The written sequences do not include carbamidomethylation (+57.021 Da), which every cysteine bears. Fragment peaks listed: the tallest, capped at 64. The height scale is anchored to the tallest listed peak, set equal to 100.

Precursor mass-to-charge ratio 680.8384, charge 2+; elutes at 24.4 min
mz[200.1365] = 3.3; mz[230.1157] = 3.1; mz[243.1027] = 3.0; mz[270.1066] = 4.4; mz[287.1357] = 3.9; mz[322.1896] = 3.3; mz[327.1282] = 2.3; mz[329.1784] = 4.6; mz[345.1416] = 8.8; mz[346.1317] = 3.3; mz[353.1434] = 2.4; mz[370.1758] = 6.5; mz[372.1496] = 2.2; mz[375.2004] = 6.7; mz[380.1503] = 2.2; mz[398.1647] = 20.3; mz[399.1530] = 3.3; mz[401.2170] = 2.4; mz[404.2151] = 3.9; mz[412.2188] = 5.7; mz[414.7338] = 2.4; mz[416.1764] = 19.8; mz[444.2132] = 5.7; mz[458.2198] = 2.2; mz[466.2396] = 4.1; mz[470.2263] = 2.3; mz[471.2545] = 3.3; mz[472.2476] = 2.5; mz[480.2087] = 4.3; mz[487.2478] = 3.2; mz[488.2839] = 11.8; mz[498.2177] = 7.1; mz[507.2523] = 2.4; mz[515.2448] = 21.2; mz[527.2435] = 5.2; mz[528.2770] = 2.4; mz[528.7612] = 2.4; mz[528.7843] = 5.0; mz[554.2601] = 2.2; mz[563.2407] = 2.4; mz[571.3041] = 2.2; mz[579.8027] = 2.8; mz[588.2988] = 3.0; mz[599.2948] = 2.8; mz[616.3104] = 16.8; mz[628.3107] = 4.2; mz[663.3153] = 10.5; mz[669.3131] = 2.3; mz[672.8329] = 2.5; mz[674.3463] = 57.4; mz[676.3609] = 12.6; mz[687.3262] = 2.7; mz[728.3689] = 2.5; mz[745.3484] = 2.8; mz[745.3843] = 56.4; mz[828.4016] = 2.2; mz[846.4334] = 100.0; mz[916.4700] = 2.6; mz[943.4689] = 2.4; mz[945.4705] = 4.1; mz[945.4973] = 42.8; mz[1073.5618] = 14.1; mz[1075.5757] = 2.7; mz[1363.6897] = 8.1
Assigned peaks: 846.4334 y8 | 674.3463 y6 | 745.3843 y7 | 945.4973 y9 | 515.2448 b5 | 398.1647 b4-H2O | 416.1764 b4 | 1073.5618 y10 | 488.2839 y4 | 345.1416 int DTQ | 498.2177 b5-NH3 | 375.2004 y3 | 270.1066 b3-H2O | 287.1357 y2-NH3 | 471.2545 y4-NH3 | 399.1530 b4-NH3 | 487.2478 a5 | 230.1157 int TQ | 687.3262 b7 | 728.3689 y7-NH3 | 528.7612 y10-NH3++ | 528.2770 y10-H2O++ | 327.1282 int DTQ-H2O | 669.3131 b7-H2O
Putative IDs:
#1 ADTQVTAGELAER, 99%
Modified residues: none | Molecular formula: C55H93N17O23 | Precursor mass error: -0.6 ppm | Intensity explained: 71% | Bond coverage: 7 of 12 | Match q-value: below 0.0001 | Protein: Rrf2 family protein (CCNA_02708, A0A0H3CAI9) | Taxon: Caulobacter vibrioides | Precursor neutral mass: 1359.662 Da

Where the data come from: Sample species: Caulobacter vibrioides NA1000. Sample conditions: strain: NA1000; material: whole cells. The digesting enzyme was trypsin. The peptides were measured on timsTOF Pro.